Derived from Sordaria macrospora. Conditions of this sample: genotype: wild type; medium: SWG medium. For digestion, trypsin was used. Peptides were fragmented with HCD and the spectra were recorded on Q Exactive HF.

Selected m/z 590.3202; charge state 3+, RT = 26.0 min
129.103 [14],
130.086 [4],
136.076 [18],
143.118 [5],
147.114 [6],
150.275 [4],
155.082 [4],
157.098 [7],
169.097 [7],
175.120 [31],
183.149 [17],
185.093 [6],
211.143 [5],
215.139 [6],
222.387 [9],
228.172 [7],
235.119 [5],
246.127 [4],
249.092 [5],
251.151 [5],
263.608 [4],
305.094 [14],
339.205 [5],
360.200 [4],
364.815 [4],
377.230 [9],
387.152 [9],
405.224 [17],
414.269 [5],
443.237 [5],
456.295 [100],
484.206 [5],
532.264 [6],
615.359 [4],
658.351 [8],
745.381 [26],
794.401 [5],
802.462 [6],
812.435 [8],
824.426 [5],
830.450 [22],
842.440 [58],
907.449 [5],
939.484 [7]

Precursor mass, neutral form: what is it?
1767.939 Da [(m/z − 1.00728) × 3].

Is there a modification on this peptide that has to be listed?
No, none.

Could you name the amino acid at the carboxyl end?
Arginine, symbol R.

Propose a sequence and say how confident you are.
GPLHPIQSPPSSDPIAR - 99%

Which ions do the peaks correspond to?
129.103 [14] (?),
130.086 [4] (?),
136.076 [18] (?),
143.118 [5] (?),
147.114 [6] (?),
150.275 [4] (?),
155.082 [4] (b2+),
157.098 [7] (int SP-CO),
169.097 [7] (?),
175.120 [31] (y1+),
183.149 [17] (int PL-CO),
185.093 [6] (int SP),
211.143 [5] (int PL),
215.139 [6] (?),
222.387 [9] (?),
228.172 [7] (?),
235.119 [5] (int HP),
246.127 [4] (?),
249.092 [5] (?),
251.151 [5] (int LH),
263.608 [4] (?),
305.094 [14] (?),
339.205 [5] (int PIQ),
360.200 [4] (?),
364.815 [4] (?),
377.230 [9] (a4+),
387.152 [9] (int PSSD),
405.224 [17] (b4+),
414.269 [5] (?),
443.237 [5] (?),
456.295 [100] (y4+),
484.206 [5] (int PPSSD),
532.264 [6] (?),
615.359 [4] (b6+),
658.351 [8] (y6+),
745.381 [26] (y7+),
794.401 [5] (?),
802.462 [6] (a8+),
812.435 [8] (b8-H2O+),
824.426 [5] (y8-H2O+),
830.450 [22] (b8+),
842.440 [58] (y8+),
907.449 [5] (?),
939.484 [7] (y9+)